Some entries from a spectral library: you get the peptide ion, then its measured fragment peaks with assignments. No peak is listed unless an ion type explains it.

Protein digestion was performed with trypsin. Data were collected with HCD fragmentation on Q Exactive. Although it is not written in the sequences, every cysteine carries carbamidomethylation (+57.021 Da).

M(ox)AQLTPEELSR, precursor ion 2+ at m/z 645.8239
101.071 27 Q immonium
102.056 4 E immonium
155.082 4 b2-CH4SO
175.119 10 y1
191.085 29 a2
201.124 5 LS internal
214.155 14 QL-CO internal
215.140 5 LT internal
219.080 26 b2
242.150 16 QL internal
243.133 6 EL internal
262.152 6 y2
283.140 11 b3-CH4SO
330.112 5 b3-NH3
347.139 57 b3
365.691 10 y6++
375.235 6 y3
396.224 4 b4-CH4SO
432.226 6 a4
460.222 12 b4
497.272 4 b5-CH4SO
504.280 5 y4
527.780 11 y9-H2O++
543.260 8 b5-H2O
561.268 10 b5
613.822 9 precursor-CH4SO++
636.819 7 precursor-H2O++
637.318 8 precursor-H2O++ isotope
730.373 100 y6
831.421 59 y7
944.505 48 y8
1055.541 8 y9-NH3
1072.564 27 y9
1143.599 5 y10
ID confidence: 99%